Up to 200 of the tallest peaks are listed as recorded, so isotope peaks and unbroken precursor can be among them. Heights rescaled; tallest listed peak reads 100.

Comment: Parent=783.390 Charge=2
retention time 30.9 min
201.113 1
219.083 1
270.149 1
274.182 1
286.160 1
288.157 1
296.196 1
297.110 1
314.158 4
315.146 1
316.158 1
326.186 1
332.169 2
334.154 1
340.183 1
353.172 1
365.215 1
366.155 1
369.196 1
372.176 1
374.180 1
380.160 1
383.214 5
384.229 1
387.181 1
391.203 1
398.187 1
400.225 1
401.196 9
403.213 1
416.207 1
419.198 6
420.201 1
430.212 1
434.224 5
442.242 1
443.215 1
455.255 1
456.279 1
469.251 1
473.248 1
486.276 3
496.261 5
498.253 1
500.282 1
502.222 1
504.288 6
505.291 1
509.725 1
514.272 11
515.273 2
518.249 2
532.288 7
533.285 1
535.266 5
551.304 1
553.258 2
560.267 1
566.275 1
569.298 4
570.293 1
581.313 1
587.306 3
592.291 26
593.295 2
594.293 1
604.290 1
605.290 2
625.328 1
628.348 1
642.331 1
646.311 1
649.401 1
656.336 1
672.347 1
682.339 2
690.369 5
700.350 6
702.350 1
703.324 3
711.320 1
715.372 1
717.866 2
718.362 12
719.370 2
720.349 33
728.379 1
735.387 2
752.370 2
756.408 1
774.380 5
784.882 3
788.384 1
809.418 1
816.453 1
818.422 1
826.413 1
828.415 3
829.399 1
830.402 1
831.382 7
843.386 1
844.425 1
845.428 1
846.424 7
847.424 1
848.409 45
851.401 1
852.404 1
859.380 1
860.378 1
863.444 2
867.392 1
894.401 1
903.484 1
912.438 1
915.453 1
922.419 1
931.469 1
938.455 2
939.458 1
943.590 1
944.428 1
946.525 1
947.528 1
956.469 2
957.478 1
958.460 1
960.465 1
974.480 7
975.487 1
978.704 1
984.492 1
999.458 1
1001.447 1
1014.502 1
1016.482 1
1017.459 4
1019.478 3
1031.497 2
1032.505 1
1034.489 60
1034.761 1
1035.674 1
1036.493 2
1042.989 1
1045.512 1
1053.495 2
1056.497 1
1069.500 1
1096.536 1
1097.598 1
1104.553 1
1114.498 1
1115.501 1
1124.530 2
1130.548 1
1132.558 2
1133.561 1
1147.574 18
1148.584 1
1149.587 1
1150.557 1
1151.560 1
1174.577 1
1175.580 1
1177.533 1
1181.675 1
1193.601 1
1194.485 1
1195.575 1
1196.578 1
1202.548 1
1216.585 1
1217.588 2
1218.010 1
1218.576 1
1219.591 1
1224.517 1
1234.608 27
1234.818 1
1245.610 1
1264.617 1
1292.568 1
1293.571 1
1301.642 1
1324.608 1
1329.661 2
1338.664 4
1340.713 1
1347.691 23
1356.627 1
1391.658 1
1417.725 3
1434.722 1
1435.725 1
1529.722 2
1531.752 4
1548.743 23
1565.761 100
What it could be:
1. MSLSLWQQGTC(cam)VR, probability 99%
Modified residues: carbamidomethylation on C11
Monoisotopic mass: 1564.7490 Da
Bond coverage: 11 of 12
Stretches of unproven order: C11-V12
Explained peaks: 219.08 [b2], 288.16 [internal SLS], 314.16 [b3-H2O], 315.15 [internal WQ], 332.17 [b3], 391.20 [a4], 416.21 [y3-H2O], 419.20 [b4], 420.20 [b4 isotope], 434.22 [y3], 504.29 [a5], 505.29 [a5 isotope], 514.27 [b5-H2O], 515.27 [b5-H2O isotope], 532.29 [b5], 535.27 [y4], 592.29 [y5], 593.30 [y5 isotope], 594.29 [y5 2nd isotope], 690.37 [a6], 700.35 [b6-H2O], 703.32 [y6-NH3], 717.87 [y12^2], 718.36 [b6], 719.37 [b6 isotope], 720.35 [y6], 774.38 [p-H2O^2], 818.42 [a7], 828.42 [b7-H2O], 829.40 [b7-NH3], 830.40 [b7-NH3 isotope], 831.38 [y7-NH3], 846.42 [b7], 847.42 [b7 isotope], 848.41 [y7], 956.47 [b8-H2O], 957.48 [b8-H2O isotope], 974.48 [b8], 975.49 [b8 isotope], 1016.48 [y8-H2O], 1017.46 [y8-NH3], 1031.50 [b9], 1032.51 [b9 isotope], 1034.49 [y8], 1104.55 [a10], 1130.55 [y9-NH3], 1132.56 [b10], 1133.56 [b10 isotope], 1147.57 [y9], 1148.58 [y9 isotope], 1149.59 [y9 2nd isotope], 1216.59 [y10-H2O], 1217.59 [y10-NH3], 1234.61 [y10], 1347.69 [y11], 1391.66 [b12], 1434.72 [y12], 1435.73 [y12 isotope], 1565.76 [p]

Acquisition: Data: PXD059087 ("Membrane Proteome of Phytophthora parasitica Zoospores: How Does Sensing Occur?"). The material is from Phytophthora nicotianae. The peptides result from digestion with trypsin. These spectra were measured on timsTOF Pro.